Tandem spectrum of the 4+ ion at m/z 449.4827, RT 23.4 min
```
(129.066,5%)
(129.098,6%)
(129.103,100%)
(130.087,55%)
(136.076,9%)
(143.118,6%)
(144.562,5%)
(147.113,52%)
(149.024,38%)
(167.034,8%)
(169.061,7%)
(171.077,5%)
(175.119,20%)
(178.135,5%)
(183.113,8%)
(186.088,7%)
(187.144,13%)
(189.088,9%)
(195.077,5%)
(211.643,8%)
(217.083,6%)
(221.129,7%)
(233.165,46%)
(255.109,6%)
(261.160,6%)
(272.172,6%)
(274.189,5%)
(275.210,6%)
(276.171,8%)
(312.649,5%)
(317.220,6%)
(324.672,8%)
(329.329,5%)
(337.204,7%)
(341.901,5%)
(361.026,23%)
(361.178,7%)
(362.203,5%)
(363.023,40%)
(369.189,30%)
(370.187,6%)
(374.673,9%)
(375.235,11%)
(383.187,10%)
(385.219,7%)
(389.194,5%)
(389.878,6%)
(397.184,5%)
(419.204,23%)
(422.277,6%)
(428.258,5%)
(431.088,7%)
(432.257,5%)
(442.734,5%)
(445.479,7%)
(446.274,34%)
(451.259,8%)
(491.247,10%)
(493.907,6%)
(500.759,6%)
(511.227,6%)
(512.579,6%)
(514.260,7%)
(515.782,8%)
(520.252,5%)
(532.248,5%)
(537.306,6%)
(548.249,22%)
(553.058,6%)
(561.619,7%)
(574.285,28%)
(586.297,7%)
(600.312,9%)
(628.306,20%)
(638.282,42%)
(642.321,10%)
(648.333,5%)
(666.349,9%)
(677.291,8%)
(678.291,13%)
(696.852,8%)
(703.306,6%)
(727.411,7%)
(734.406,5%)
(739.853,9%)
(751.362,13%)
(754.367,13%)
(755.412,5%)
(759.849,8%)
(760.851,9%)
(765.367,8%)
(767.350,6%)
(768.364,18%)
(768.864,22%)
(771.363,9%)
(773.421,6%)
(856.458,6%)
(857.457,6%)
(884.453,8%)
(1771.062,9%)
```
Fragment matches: {"y1-H2O": 129.103, "y1-NH3": 130.087, "y1": 147.113, "b13^2 M+1": 768.864, "b5": 628.306, "b13^2": 768.364, "b6^2": 383.187, "b12^2": 739.853, "a5": 600.312, "b6-NH3^2": 374.673, "b13-NH3^2": 759.849, "y12-H2O^2": 696.852, "y9^2": 515.782, "b6": 765.367, "y8^2": 451.259, "b3": 385.219, "y6^2": 337.204, "b4": 514.260, "b13^3": 512.579, "y3": 317.220, "y10^3": 389.878}
What it could be:
- IDRENHELDRAEGLK [99%]
Molecular formula: C74H123N25O27
Theoretical neutral mass: 1793.9020 Da
Intensity explained: 32%
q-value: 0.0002
Order not fixed by the main ion series: I1-R3, L8-D9, R10-E12

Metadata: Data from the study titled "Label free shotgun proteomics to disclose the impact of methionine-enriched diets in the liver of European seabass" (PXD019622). The biological source of the sample is Dicentrarchus labrax. The digesting enzyme was trypsin. What were the spectra measured on? Q Exactive.